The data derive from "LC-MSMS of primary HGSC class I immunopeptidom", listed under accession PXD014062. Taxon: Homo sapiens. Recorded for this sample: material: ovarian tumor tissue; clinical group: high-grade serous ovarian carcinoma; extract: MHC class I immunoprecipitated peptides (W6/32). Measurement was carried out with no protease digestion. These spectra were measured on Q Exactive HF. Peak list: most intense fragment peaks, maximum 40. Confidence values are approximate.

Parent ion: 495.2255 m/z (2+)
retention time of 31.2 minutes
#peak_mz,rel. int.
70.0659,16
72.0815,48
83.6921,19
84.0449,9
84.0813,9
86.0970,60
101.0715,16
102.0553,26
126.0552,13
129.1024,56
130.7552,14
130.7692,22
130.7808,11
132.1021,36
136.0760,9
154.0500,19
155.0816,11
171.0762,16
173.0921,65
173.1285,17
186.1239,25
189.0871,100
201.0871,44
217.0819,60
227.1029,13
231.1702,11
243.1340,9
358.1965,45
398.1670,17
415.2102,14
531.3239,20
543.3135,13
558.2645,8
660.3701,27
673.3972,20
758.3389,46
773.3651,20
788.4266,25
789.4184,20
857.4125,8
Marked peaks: 189.0871: a2; 217.0819: b2; 86.0970: Imm-L/I; 358.1965: y3; 132.1021: y1; 102.0553: Imm-E; 773.3651: y7; 70.0659: Imm-P; 543.3135: y5; 84.0449: Imm-E-H2O; 243.1340: y2-H2O; 84.0813: Imm-K-NH3
Peptide call: SEDDGKPEL
P(correct): 99%
Mods: none; Formula: C40H64N10O19; Monoisotopic mass: 988.4349 Da; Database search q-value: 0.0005; Source protein: Versican core protein (VCAN, P13611); Residues: 2901-2909; Precursor neutral mass: 988.436 Da; Order not shown by the fragments: S1-E2, G5-K6, P7-E8